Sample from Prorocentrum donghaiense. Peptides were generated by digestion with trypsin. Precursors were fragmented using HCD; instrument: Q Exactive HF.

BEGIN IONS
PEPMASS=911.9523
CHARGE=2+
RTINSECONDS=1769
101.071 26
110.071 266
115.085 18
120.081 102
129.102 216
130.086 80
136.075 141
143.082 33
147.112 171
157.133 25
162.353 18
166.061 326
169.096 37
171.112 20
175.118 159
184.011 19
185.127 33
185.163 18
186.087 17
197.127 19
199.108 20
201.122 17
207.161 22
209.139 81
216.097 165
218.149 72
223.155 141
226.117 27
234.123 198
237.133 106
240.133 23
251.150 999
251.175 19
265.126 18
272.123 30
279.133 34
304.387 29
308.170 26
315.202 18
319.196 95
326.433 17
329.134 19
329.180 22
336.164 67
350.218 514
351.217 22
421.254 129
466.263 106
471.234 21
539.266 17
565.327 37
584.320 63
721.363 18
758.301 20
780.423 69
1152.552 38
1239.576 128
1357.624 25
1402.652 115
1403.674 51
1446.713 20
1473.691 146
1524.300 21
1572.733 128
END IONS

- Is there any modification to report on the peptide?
  No, nothing to report.

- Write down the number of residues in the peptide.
  16 amino acid residues.

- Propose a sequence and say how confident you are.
  IHVAYSNEETNVFTAK, 0.99

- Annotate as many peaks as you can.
  251.150 b2 | 350.218 b3 | 110.071 immonium H | 129.102 y1-H2O | 147.112 y1 | 216.097 internal TN | 1473.691 y13 | 136.075 immonium Y | 223.155 a2 | 421.254 b4 | 1572.733 y14 | 1239.576 y11 | 1402.652 y12 | 237.133 internal HV | 466.263 y4 | 120.081 immonium F | 319.196 y3 | 209.139 internal HV-CO | 130.086 y1-NH3 | 218.149 y2 | 780.423 y7 | 584.320 b5 | 1152.552 y10 | 565.327 y5 | 308.170 internal HVA | 1357.624 b12 | 471.234 internal HVAY | 171.112 internal VA | 201.122 y2-NH3

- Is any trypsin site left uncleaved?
  None present.

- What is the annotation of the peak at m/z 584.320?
  The annotation at m/z 584.320 is b5, which stands for the first 5 residues (IHVAY), charge 1+.